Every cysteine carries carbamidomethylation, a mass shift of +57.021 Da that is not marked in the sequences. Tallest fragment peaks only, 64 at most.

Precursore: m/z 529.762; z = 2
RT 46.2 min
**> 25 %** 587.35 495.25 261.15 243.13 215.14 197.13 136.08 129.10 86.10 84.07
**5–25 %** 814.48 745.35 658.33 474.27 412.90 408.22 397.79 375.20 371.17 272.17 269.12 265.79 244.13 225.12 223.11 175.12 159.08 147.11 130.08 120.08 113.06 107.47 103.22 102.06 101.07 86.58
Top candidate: ELASYSFNK [99%]
Formula: C48H71N11O16
Explained intensity: 61%
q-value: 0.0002
Protein match: Choline binding protein PcpA (pcpA, A0A0H2USF9)
Location: 284-292
Organism: Streptococcus pneumoniae
Order not shown by the fragments: E1-L2
Fragment assignments: imm(L/I) 86.10, a1 102.06, imm(F) 120.08, y1-H2O 129.10, y1-NH3 130.08, imm(Y) 136.08, y1 147.11, internal-AS 159.08, a2 215.14, b2-H2O 225.12, b2 243.13, y2-NH3 244.13, y2 261.15, y3 408.22, y4 495.25, y5 658.33, y6 745.35
Likely co-fragmented peptide: LEQVLVAER [z=2] - y1 175.12, y3 375.20, y4 474.27, y5 587.35, y7 814.48

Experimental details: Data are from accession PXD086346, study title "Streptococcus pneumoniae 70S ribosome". Species of origin: Streptococcus pneumoniae TIGR4. Peptides were produced with trypsin as the protease. Instrument for these spectra: Q Exactive HF.